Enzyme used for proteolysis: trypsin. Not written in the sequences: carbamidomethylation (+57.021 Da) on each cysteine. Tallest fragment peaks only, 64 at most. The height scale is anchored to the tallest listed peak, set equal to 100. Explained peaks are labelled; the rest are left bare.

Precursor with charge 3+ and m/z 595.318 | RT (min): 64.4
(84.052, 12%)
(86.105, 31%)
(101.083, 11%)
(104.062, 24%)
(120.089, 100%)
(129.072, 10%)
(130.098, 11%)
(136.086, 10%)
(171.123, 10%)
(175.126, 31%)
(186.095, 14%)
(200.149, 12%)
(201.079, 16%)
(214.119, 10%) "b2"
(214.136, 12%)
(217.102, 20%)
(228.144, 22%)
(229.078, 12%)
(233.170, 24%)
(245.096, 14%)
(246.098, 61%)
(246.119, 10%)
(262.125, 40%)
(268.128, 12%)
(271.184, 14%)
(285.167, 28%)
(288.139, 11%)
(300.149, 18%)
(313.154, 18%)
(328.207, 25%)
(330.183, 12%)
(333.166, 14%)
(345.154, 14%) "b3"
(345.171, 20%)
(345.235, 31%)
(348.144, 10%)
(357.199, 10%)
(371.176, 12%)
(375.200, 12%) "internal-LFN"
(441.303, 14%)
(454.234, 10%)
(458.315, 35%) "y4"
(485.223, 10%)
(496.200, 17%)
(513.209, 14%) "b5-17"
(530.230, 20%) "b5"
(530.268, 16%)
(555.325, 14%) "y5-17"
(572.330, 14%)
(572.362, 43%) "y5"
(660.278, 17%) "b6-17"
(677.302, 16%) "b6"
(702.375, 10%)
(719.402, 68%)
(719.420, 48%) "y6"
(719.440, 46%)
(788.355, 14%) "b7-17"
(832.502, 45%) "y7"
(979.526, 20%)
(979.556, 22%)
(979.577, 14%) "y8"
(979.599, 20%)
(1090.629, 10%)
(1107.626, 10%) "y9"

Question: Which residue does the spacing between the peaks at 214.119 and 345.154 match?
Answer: The spacing of 131.035 matches methionine (M), whose residue mass is 131.040.

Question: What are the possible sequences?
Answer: VNMANFQFLFNLGLR (highly likely, 95%) or MNVANFQFLFNLGLR (less likely, 5%)
Another sequence also explains some of the peaks.

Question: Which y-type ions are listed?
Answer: y4, y5, y6, y7, y8 and y9.

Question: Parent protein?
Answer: HopQ (hopQ, Q3KRW1, Helicobacter pylori), residues 570 to 584.

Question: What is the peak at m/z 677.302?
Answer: m/z 677.302 is due to b6, that is, the first 6 residues (VNMANF), charge 1+.